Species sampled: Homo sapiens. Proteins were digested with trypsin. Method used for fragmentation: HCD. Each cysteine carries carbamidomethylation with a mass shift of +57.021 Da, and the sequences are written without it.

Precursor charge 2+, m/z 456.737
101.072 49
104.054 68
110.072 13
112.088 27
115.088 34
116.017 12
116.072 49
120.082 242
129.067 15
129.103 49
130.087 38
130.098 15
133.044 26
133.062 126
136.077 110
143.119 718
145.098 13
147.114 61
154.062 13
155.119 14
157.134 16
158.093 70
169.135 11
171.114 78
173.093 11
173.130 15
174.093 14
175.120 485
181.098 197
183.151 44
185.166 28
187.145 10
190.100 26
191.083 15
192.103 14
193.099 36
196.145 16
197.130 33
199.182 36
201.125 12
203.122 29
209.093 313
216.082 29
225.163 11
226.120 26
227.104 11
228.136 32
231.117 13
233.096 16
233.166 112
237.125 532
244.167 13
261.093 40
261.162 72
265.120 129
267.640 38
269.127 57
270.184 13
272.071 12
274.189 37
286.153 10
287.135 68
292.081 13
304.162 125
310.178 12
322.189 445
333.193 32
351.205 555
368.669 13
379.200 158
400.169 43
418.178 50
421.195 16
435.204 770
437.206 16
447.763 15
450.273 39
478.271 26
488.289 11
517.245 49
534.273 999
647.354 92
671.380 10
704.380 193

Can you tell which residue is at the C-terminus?
It is arginine (R).

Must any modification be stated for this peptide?
Yes, this peptide carries cyclisation to pyroglutamate on the N-terminus.

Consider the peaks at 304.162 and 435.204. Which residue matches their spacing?
The gap equals 131.042 and corresponds to methionine (M), which has a residue mass of 131.040.

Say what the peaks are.
175.120 = y1 +R | 304.162 = y2 +E | 435.204 = y3 +M | 534.273 = y4 +V | 267.640 = y4++ | 647.354 = y5 +L | 704.380 = y6 +G | 209.093 = b2 +(pyro)-QP | 379.200 = b4 +GL | 478.271 = b5 +V | 158.093 = y1-NH3 | 286.153 = y2-H2O | 287.135 = y2-NH3 | 418.178 = y3-NH3 | 517.245 = y4-NH3 | 191.083 = b2-H2O | 181.098 = a2 | 351.205 = a4 | 450.273 = a5 | 143.119 = int(GL-CO) | 171.114 = int(GL) | 203.122 = int(VM-CO) | 231.117 = int(VM) | 233.096 = int(ME-CO) | 261.093 = int(ME) | 270.184 = int(GLV) | 101.072 = immonium Q | 104.054 = immonium M | 112.088 = immonium R-NH3

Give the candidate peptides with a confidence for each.
(pyro)-QPGLVMER (prob. 99%)

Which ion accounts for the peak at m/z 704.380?
The peak at m/z 704.380 is y6: the last 6 residues (GLVMER), charge 1+.

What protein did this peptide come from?
LLGL scribble cell polarity complex component 2 (LLGL2, Q6P1M3), residues 971 to 978.